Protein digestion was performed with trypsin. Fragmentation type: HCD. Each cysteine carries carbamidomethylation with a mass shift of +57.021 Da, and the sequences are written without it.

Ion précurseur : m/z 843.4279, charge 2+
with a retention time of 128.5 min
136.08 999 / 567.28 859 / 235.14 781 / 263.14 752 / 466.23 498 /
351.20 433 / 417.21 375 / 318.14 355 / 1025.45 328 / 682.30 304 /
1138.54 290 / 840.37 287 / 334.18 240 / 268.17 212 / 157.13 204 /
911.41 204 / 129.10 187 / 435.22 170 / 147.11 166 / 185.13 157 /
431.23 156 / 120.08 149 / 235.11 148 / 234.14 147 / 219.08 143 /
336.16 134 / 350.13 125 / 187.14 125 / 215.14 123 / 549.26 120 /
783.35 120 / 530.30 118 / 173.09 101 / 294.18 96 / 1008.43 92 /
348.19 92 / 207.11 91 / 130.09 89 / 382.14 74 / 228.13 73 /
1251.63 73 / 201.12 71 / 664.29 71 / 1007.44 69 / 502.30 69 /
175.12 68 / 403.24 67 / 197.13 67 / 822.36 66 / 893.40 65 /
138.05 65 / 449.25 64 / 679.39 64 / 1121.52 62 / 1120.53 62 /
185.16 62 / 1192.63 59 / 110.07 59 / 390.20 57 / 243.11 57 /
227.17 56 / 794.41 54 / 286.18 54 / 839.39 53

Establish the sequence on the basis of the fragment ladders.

Precursor neutral mass is 1684.841 Da (m/z 843.4279, charge state 2+).

y ions read from the C-terminal end; the starting point is water plus a proton (19.018):
y1 147.11: +128.09 = K
y2 294.18: +147.07 = F
y3 351.20: +57.02 = G
y4 466.23: +115.03 = D
y5 567.28: +101.05 = T
y6 682.30: +115.02 = possibly D
y7 783.35: +101.05 = T
y8 840.37: +57.02 = G
y9 911.41: +71.04 = A
y10 1025.45: +114.04 = N
y11 1138.54: +113.09 = L/I
y12 1251.63: +113.09 = L/I
From the final y ion to the whole peptide (MH+): 434.22 = a gap, left open

Here is the b series, read from the N-terminus and starting from a proton (1.007):
b2 263.14: +262.13 = a gap that could be V + Y
b3 334.18: +71.04 = A
b4 435.22: +101.04 = T

Combined: <262.13>ATLLNAGT<115.02>TDGFK. These steps give only the mass of each gap. Any L could be I.

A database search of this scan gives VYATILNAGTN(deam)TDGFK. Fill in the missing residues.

262.13 Da is VY, whose residues add up to 262.132.
115.02 Da is N(deam), whose residues add up to 115.027.
Total: 1684.831 Da calculated, 1684.841 Da from the precursor.

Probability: 99%
Identified fragments:
ion	m/z
imm(F)	120.08
y1-H2O+	129.10
y1-NH3+	130.09
imm(Y)	136.08
y1+	147.11
internal-AT	173.09
internal-TI-CO	187.14
internal-TI-H2O	197.13
internal-YA-CO	207.11
internal-TI	215.14
internal-IL	227.17
internal-LN	228.13
internal-YA	235.11
a2+	235.14
internal-NAG	243.11
b2+	263.14
internal-ATI-H2O	268.17
internal-ATI	286.18
y2+	294.18
internal-YAT-H2O	318.14
b3+	334.18
internal-YAT	336.16
y3+	351.20
b4-H2O+	417.21
b4+	435.22
y4+	466.23
b5-H2O+	530.30
y5-H2O+	549.26
y5+	567.28
y6-H2O+	664.29
y6+	682.30
y7+	783.35
y8-H2O+	822.36
y8+	840.37
y9-H2O+	893.40
y9+	911.41
y10-H2O+	1007.44
y10-NH3+	1008.43
y10+	1025.45
y11-H2O+	1120.53
y11-H2O+ isotope	1121.52
y11+	1138.54
y12+	1251.63